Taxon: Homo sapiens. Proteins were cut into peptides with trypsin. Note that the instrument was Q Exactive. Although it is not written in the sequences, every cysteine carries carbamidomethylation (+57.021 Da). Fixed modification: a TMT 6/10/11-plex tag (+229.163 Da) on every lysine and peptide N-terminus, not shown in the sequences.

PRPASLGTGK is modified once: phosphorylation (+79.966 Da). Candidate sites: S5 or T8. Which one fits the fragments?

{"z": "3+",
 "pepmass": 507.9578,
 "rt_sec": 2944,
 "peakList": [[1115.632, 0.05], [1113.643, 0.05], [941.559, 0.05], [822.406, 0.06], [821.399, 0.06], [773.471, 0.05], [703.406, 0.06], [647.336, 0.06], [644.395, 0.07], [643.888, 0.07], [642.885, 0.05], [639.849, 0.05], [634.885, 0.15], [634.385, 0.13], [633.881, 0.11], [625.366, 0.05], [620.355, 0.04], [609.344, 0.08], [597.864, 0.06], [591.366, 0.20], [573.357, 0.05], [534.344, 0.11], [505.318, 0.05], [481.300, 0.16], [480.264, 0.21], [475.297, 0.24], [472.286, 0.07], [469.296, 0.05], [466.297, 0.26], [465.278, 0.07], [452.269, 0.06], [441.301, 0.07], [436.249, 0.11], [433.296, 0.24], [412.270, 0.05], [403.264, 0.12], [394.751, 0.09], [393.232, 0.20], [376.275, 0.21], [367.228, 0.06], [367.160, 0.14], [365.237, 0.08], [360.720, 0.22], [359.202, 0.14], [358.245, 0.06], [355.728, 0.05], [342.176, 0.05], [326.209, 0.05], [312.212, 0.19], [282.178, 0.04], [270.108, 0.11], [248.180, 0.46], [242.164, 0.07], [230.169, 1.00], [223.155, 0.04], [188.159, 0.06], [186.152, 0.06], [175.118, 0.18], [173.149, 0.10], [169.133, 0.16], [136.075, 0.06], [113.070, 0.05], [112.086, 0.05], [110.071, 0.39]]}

y3 at 534.344 and y4 at 591.366 can be explained by S5 but not by T8. Result: site S5, PRPAS[Phospho]LGTGK.

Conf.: 99%
Identified fragments:
- 112.09: immonium R-NH3
- 230.17: intact tag
- 242.16: b2(2+)
- 282.18: b3-NH3(2+)
- 326.21: b4(2+)
- 360.72: b5-H3PO4(2+)
- 376.28: y1
- 433.30: y2
- 466.30: b2-NH3
- 475.30: p-H3PO4(3+)
- 534.34: y3
- 573.36: y4-H2O
- 591.37: y4
- 634.39: b4-NH3
- 773.47: y6-H3PO4
- 941.56: y8-H3PO4